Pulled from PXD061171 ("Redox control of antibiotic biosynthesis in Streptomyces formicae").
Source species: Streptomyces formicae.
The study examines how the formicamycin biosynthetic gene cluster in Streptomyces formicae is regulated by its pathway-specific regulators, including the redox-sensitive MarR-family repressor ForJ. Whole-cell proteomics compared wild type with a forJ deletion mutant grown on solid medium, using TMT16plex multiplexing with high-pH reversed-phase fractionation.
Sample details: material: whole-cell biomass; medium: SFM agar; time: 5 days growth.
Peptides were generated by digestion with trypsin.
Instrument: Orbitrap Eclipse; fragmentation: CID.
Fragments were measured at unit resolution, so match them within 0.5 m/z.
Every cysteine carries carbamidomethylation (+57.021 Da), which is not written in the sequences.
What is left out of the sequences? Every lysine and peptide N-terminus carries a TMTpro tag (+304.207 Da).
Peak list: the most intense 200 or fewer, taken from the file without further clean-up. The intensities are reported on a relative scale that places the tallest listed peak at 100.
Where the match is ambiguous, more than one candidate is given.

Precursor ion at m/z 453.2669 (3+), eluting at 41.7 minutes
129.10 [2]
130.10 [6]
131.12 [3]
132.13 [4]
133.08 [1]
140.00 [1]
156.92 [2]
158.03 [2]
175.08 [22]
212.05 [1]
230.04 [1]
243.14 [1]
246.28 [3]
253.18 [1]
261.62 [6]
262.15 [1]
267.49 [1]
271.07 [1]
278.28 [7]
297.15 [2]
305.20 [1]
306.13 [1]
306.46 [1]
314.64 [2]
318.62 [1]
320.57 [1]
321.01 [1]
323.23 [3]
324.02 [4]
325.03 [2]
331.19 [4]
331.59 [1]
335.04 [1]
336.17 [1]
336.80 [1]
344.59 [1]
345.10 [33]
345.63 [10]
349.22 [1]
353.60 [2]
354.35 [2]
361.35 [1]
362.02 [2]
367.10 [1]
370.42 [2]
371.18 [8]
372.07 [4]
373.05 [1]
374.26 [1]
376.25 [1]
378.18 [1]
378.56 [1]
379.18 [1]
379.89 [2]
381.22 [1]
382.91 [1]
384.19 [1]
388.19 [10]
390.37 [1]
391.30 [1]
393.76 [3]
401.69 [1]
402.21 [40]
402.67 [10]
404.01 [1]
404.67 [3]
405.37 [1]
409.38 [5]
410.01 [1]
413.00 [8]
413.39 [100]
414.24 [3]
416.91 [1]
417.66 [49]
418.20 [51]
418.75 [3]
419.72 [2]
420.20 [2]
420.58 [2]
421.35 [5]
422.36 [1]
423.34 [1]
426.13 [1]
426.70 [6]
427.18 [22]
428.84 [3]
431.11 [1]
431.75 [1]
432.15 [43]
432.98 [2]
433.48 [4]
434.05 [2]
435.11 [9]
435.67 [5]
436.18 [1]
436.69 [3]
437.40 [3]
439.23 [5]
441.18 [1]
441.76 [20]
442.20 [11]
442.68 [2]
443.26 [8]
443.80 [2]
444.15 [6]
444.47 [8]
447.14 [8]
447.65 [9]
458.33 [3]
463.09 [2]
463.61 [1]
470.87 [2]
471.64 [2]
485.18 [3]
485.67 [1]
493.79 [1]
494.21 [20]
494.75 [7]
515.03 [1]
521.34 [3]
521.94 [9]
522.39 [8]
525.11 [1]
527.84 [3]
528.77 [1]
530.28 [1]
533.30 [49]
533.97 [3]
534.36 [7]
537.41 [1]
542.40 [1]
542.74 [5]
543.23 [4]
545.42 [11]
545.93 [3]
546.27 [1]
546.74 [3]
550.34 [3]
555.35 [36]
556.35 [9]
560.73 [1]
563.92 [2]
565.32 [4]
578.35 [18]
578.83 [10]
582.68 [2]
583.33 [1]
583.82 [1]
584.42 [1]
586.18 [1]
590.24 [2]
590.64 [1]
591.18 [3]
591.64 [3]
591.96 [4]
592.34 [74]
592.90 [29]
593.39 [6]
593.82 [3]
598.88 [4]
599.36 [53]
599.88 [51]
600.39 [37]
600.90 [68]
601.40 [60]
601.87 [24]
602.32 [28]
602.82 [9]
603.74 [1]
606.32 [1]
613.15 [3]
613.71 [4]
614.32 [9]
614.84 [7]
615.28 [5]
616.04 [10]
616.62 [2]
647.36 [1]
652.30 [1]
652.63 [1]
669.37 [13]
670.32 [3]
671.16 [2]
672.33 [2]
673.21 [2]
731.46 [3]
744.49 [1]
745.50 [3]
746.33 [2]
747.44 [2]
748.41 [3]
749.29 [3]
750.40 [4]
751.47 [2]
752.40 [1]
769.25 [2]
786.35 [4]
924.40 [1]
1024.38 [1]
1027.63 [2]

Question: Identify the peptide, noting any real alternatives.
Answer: IDRNPSPVR - 0.99

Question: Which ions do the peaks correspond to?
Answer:
175.08,y_1
371.18,y_3
458.33,y_4
555.35,y_5
669.37,y_6
413.39,y_7^2
418.20,b_1
533.30,b_2
345.10,b_3^2
402.21,b_4^2
494.21,b_6^2
542.74,b_7^2
592.34,b_8^2
672.33,b_3-17
441.76,b_5-18^2
556.35,y_5 iso1
670.32,y_6 iso1

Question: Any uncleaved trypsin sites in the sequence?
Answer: missed=1; after R3.

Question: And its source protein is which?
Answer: Anti-anti-sigma factor, putative (KY5_6427, A0A291QJ21), residues 52 to 60.